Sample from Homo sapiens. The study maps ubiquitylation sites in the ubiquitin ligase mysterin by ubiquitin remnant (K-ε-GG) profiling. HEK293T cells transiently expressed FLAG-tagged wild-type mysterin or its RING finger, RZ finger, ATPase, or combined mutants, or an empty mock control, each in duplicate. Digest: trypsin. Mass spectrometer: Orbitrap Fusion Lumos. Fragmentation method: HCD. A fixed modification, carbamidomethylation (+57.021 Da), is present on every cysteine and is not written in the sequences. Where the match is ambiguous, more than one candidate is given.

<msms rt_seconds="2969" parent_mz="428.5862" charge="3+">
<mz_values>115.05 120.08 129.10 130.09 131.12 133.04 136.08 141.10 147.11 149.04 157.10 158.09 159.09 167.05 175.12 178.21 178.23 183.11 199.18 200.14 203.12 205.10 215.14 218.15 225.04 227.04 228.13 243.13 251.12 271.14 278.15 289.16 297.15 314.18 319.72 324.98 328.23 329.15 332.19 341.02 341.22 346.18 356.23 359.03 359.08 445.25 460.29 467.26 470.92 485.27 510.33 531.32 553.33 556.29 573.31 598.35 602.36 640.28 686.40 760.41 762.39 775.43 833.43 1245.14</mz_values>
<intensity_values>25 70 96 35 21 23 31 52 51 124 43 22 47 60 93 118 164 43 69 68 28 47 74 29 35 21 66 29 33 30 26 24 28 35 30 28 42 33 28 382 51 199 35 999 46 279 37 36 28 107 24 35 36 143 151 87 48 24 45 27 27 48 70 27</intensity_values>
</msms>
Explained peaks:
158.09 → y1-NH3+
175.12 → y1+
215.14 → a2+
243.13 → b2+
271.14 → int VGN
289.16 → y2+
329.15 → y3-NH3+
341.22 → int IQV
346.18 → y3+
356.23 → b5++
445.25 → y4+
467.26 → b3-H2O+
485.27 → b3+
556.29 → y5-NH3+
573.31 → y5+
598.35 → b4+
686.40 → y6+
Assignment: LEK[GG]IIQVGNR
Confidence in the match: 99%
Modifications: a diglycine remnant of ubiquitin on K3 | Formula: C55H98N18O17 | Share of listed intensity explained: 29% | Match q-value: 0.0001 | From protein: General transcription factor II-I (GTF2I, P78347) | Residues: 524-533 | Neutral mass: 1282.737 Da | Stretches of unproven order: L1-E2